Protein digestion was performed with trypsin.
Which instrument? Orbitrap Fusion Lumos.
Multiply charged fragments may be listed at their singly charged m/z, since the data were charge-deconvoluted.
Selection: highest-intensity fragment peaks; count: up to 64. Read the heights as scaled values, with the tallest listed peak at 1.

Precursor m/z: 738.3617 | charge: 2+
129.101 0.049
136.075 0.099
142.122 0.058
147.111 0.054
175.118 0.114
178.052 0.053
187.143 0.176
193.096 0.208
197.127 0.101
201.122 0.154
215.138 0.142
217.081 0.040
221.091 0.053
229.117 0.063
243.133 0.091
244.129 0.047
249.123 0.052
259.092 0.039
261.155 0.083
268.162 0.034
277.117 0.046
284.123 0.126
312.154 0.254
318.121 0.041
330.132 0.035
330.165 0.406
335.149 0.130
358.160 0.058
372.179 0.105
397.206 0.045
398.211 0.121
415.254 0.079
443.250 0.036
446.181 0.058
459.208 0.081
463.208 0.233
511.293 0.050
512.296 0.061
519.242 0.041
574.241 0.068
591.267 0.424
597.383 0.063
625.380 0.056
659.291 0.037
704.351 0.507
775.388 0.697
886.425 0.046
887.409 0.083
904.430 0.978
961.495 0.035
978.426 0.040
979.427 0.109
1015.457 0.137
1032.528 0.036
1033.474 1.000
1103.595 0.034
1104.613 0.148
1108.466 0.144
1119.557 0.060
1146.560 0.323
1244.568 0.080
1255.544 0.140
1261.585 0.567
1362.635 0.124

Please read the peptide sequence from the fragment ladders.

Neutral precursor mass: 1474.709 Da, from m/z 738.3617 at charge 2+.

The y ions, taken from the C-terminus, build up from water plus a proton (19.018):
y1 175.118: +156.100 = R
y2 335.149: +160.031 = C(+57.02)
y3 463.208: +128.059 = Q
y4 591.267: +128.059 = Q
y5 704.351: +113.084 = L/I
y6 775.388: +71.037 = A
y7 904.430: +129.042 = E
y8 1033.474: +129.044 = E
y9 1146.560: +113.086 = L/I
y10 1261.585: +115.025 = D
y11 1362.635: +101.050 = T
Delta mass, final y ion to intact peptide (MH+): 113.08 = L/I

The b series goes from the N-terminus, and its starting value is a proton (1.007):
b2 215.138: +214.131 = a gap (could be L/I + T, in either order)
b3 330.165: +115.027 = D
b4 443.250: +113.085 = L/I

The matching sequence is LTDLEEALQQC[+57.0215]R, which has a calculated mass of 1474.709 Da. Caveat: nothing in these steps tells L from I.

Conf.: 0.99
Fragment matches:
- y1, 175.12
- a2, 187.14
- b2-H2O, 197.13
- internal DL-CO, 201.12
- b2, 215.14
- internal TD, 217.08
- internal DL, 229.12
- internal LE, 243.13
- internal EE, 259.09
- b3-H2O, 312.15
- y2-NH3, 318.12
- internal EEA, 330.13
- b3, 330.17
- y2, 335.15
- internal DLE, 358.16
- internal LEE, 372.18
- a4, 415.25
- b4, 443.25
- y3-NH3, 446.18
- internal TDLE, 459.21
- y3, 463.21
- y4-NH3, 574.24
- y4, 591.27
- y5, 704.35
- y6, 775.39
- y7-H2O, 886.43
- y7-NH3, 887.41
- y7, 904.43
- y8-H2O, 1015.46
- y8, 1033.47
- y9, 1146.56
- y10-NH3, 1244.57
- y10, 1261.59
- y11, 1362.64